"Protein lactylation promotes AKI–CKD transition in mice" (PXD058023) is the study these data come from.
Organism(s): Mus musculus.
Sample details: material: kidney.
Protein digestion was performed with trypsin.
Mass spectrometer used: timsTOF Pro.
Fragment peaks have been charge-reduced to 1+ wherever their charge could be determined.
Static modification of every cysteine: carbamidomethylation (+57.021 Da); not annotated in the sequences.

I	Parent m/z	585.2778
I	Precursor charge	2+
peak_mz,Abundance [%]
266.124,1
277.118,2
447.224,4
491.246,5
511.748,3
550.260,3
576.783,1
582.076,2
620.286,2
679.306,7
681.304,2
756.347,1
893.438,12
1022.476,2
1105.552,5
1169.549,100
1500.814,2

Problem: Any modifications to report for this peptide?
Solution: Yes. On the peptide: hydroxyisobutyrylation on K3 and oxidation on M5.

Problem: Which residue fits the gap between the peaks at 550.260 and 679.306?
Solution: gap=129.046; residue=glutamate (E); residue mass=129.043

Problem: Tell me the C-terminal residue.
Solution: Arginine, written R.

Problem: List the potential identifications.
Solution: FEK(+86.04)EM(+15.99)IDR (confidence 90%)

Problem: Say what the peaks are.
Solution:
ion	m/z
y(4)	550.26
y(5)	679.31
y(6)	893.44
y(6)^2	447.22
y(7)	1022.48
y(7)^2	511.75
b(2)	277.12
b(3)	491.25
b(4)	620.29
precursor	1169.55

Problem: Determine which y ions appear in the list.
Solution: y4, y5, y6 and y7.

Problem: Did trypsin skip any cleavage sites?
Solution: Missed cleavages: none.